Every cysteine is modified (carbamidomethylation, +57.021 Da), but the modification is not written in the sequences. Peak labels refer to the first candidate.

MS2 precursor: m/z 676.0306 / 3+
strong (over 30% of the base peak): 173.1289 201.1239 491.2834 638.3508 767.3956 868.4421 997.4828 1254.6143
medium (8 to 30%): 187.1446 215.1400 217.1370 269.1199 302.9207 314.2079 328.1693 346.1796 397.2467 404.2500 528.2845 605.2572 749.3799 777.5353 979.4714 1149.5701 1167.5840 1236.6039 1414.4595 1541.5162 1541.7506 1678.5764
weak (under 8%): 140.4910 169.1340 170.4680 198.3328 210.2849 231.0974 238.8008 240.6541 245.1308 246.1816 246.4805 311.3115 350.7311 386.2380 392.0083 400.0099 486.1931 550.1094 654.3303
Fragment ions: 246.1816 [y2], 404.2500 [y4], 491.2834 [y5], 638.3508 [y6], 767.3956 [y7], 868.4421 [y8], 997.4828 [y9], 1167.5840 [y11], 1254.6143 [y12], 201.1239 [b2], 314.2079 [b3], 386.2380 [y4-H2O], 749.3799 [y7-H2O], 979.4714 [y9-H2O], 1149.5701 [y11-H2O], 1236.6039 [y12-H2O], 528.2845 [b5-H2O], 173.1289 [a2], 187.1446 [TI-CO internal], 215.1400 [TI internal], 217.1370 [LM-CO internal], 231.0974 [ET internal], 245.1308 [LM internal], 328.1693 [LMT-H2O internal], 346.1796 [LMT internal]
Proposed peptide: TVLMTILSGLETEFSGTVK
Chance of being right: 0.99
Close rivals: none found
PTMs: none
Monoisotopic mass: 2025.0704 Da
Precursor mass error: -0.2 ppm
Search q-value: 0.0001
Observed mass: 2025.070 Da

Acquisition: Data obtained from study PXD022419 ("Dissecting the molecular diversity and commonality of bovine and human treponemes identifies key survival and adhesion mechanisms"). Sample conditions: organism: Treponema phagedenis; material: cell pellet. Proteolytic enzyme: trypsin. Spectra from Q Exactive.